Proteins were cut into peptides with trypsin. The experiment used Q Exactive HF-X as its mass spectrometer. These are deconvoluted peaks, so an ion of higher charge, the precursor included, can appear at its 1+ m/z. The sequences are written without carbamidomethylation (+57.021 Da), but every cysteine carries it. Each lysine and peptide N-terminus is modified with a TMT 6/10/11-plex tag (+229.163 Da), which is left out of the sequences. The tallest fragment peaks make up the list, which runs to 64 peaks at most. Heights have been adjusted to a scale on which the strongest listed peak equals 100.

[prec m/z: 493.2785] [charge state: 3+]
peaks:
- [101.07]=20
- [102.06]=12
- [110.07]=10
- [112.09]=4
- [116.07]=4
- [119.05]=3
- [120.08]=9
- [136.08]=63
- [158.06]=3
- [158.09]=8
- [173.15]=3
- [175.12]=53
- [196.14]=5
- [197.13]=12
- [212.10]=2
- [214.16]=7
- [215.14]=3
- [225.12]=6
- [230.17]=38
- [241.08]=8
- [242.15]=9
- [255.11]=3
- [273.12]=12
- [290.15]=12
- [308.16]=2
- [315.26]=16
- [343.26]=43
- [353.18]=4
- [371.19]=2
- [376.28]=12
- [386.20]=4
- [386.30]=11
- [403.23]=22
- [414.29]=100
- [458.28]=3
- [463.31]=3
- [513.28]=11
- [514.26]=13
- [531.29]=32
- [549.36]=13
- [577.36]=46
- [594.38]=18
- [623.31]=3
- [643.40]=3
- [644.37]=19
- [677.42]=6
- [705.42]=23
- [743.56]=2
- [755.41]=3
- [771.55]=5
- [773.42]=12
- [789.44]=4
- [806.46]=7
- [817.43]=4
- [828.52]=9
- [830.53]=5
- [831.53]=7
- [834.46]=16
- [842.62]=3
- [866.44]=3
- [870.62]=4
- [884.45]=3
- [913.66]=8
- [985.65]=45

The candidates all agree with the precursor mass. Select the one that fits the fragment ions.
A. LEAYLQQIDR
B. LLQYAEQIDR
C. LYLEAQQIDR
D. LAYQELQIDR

Pick D, LAYQELQIDR. Per candidate, the matched b and y ions number 5 for A, 5 for B, 5 for C and 11 for D.

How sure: almost certain, 99%
Fragment ions: 101.07 [Q immonium]; 102.06 [E immonium]; 112.09 [R-NH3 immonium]; 136.08 [Y immonium]; 158.09 [y1-NH3]; 175.12 [y1]; 214.16 [LQ-CO internal]; 230.17 [intact tag]; 242.15 [LQ internal]; 273.12 [y2-NH3]; 290.15 [y2]; 315.26 [a1]; 343.26 [b1]; 353.18 [QEL-H2O internal]; 371.19 [QEL internal]; 386.20 [y3-NH3]; 386.30 [a2]; 403.23 [y3]; 414.29 [b2]; 513.28 [y4-H2O]; 514.26 [y4-NH3]; 531.29 [y4]; 549.36 [a3]; 577.36 [b3]; 644.37 [y5]; 677.42 [a4]; 705.42 [b4]; 755.41 [y6-H2O]; 773.42 [y6]; 806.46 [a5]; 817.43 [b5-NH3]; 834.46 [b5]; 884.45 [y7-NH3]